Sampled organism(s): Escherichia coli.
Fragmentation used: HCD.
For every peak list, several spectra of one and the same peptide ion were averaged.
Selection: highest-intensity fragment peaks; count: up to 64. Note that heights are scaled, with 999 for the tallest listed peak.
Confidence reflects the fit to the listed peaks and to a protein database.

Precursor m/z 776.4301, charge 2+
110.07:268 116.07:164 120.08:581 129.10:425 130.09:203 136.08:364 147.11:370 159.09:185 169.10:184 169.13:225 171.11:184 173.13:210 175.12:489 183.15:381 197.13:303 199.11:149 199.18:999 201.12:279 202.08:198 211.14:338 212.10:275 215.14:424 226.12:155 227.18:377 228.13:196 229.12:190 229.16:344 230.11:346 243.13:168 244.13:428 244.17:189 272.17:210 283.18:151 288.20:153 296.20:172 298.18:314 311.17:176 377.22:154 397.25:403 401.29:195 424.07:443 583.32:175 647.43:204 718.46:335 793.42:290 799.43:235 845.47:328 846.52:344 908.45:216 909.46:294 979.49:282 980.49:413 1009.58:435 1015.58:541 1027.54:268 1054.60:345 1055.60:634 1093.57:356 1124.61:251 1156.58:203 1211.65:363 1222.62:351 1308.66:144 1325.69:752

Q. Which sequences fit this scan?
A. IINSDYQAFVLLR (confidence 0.99)

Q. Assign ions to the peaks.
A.
| m/z | ion |
|---|---|
| 199.18 | a(2) |
| 1325.69 | y(11) |
| 120.08 | immonium F |
| 175.12 | y(1) |
| 1009.58 | y(8) |
| 227.18 | b(2) |
| 136.08 | immonium Y |
| 1211.65 | y(10) |
| 846.52 | y(7) |
| 718.46 | y(6) |
| 1124.61 | y(9) |
| 647.43 | y(5) |
| 401.29 | y(3) |
| 288.20 | y(2) |
| 1308.66 | y(11)-NH3 |

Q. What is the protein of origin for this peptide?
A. IMPACT family member YigZ (yigZ, P27862), residues 162 to 174.